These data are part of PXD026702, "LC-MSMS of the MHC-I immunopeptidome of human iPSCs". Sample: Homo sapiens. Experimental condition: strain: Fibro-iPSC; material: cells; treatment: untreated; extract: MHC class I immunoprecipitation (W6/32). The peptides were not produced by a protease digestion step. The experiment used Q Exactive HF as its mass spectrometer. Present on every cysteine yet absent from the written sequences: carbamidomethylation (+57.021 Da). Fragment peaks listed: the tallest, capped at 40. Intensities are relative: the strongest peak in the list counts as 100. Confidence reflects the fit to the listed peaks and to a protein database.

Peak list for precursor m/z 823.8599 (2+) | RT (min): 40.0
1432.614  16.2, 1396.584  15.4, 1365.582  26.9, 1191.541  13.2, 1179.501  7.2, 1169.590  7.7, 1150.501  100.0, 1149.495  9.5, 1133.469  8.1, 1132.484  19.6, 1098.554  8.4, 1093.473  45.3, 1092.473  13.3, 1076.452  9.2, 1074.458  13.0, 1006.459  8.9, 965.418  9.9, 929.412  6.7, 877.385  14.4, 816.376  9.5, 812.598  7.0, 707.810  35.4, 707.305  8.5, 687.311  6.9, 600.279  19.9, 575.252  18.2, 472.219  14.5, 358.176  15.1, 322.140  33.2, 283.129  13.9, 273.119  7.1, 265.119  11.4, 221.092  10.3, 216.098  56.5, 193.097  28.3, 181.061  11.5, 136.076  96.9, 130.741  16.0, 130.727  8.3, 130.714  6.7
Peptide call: SQPPYNQGGYSQGYT
ID confidence: firm
Formula: C72H99N19O26 | Calculated monoisotopic mass: 1645.7009 Da | Error: +2.7 ppm | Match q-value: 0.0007 | Precursor neutral mass: 1645.705 Da
Interpreted peaks:
1432.614  16.2 ?, 1396.584  15.4 ?, 1365.582  26.9 ?, 1191.541  13.2 ?, 1179.501  7.2 b11, 1169.590  7.7 ?, 1150.501  100.0 ?, 1149.495  9.5 ?, 1133.469  8.1 ?, 1132.484  19.6 ?, 1098.554  8.4 ?, 1093.473  45.3 ?, 1092.473  13.3 b10, 1076.452  9.2 ?, 1074.458  13.0 y10, 1006.459  8.9 ?, 965.418  9.9 ?, 929.412  6.7 b9, 877.385  14.4 ?, 816.376  9.5 ?, 812.598  7.0 ?, 707.810  35.4 ?, 707.305  8.5 ?, 687.311  6.9 b6, 600.279  19.9 internal-PPYNQ, 575.252  18.2 ?, 472.219  14.5 internal-PPYN, 358.176  15.1 internal-PPY, 322.140  33.2 y3-H2O, 283.129  13.9 y2, 273.119  7.1 internal-SQG, 265.119  11.4 y2-H2O, 221.092  10.3 ?, 216.098  56.5 b2, 193.097  28.3 ?, 181.061  11.5 ?, 136.076  96.9 Y immonium, 130.741  16.0 ?, 130.727  8.3 ?, 130.714  6.7 ?